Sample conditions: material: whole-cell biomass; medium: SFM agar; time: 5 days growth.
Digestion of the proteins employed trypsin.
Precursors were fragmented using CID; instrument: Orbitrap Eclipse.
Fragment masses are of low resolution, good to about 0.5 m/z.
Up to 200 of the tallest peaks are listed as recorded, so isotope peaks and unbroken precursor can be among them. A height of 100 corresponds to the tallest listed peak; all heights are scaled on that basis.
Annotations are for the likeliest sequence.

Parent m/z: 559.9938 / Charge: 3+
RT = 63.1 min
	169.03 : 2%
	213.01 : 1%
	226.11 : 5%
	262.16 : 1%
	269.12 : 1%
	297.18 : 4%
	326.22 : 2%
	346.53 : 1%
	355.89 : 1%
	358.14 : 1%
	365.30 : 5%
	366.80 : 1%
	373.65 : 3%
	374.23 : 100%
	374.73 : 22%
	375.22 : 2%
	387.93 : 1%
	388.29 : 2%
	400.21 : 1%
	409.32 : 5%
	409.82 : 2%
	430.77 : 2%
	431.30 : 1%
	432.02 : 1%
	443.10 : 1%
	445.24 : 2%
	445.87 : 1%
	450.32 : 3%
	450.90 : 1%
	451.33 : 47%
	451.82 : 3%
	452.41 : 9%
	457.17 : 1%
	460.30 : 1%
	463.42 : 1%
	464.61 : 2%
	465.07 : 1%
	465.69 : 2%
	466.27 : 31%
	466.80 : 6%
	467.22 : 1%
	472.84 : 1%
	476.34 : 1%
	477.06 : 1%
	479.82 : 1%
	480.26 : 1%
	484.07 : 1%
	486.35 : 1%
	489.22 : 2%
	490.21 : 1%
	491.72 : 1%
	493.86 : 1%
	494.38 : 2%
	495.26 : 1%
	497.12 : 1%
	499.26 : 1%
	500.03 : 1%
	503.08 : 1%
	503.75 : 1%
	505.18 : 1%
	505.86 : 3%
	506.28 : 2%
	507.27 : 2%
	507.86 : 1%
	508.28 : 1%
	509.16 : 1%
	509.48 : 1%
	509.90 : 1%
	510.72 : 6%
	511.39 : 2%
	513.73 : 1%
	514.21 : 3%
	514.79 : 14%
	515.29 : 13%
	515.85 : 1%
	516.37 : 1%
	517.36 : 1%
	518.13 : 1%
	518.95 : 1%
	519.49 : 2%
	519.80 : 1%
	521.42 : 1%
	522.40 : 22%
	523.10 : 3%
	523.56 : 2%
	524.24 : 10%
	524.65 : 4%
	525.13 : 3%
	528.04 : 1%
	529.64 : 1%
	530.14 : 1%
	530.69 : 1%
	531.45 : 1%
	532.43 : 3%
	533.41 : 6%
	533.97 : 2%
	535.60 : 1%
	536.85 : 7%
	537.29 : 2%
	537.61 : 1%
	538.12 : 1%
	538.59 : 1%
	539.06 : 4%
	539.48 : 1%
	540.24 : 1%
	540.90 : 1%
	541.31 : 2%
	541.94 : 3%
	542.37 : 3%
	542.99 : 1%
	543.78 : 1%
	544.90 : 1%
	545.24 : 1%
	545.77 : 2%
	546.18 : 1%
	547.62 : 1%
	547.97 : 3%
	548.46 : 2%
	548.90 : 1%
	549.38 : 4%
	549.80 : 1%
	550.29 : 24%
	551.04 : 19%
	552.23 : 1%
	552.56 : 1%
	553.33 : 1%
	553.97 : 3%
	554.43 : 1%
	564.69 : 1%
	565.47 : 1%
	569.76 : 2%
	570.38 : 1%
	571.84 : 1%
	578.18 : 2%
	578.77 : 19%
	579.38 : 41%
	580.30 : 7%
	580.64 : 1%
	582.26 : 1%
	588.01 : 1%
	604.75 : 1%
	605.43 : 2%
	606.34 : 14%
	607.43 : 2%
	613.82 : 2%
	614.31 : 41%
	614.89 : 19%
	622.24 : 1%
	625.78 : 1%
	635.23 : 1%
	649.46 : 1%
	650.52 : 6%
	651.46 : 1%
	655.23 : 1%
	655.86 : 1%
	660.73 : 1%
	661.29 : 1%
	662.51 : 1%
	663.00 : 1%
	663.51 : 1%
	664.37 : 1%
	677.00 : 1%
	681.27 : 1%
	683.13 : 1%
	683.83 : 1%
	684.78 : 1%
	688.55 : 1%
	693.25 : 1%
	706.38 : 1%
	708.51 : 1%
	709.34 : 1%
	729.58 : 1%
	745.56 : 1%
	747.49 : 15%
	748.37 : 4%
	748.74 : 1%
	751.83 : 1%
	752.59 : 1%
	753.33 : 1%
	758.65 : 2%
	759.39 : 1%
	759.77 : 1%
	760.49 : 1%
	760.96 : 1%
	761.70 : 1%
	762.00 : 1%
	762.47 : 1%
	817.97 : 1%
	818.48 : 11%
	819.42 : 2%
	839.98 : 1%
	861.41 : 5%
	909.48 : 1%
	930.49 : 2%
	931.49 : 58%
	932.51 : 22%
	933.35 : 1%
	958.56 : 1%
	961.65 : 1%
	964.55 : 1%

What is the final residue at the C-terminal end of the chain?
That is lysine (K).

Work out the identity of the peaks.
451.33 -> y1+ +K(+304.21), 522.40 -> y2+ +A, 579.38 -> y3+ +G, 650.52 -> y4+ +A, 747.49 -> y5+ +P, 374.23 -> y5++, 536.85 -> y8++ +PDL, 606.34 -> b3+ +(+304.21)-SDV, 818.48 -> b5+ +PD, 409.82 -> b5++, 931.49 -> b6+ +L, 466.27 -> b6++, 514.79 -> b7++ +P, 550.29 -> b8++ +A, 578.77 -> b9++ +G, 614.31 -> b10++ +A, 541.31 -> b8-H2O++, 580.30 -> y3+ isotope, 607.43 -> b3+ isotope, 651.46 -> y4+ isotope, 748.37 -> y5+ isotope, 819.42 -> b5+ isotope, 932.51 -> b6+ isotope

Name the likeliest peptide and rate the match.
(+304.21)-SDVPDLPAGAK(+304.21) 0.99

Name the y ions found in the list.
y1, y2, y3, y4, y5 and y8.

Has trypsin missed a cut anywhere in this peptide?
No missed sites.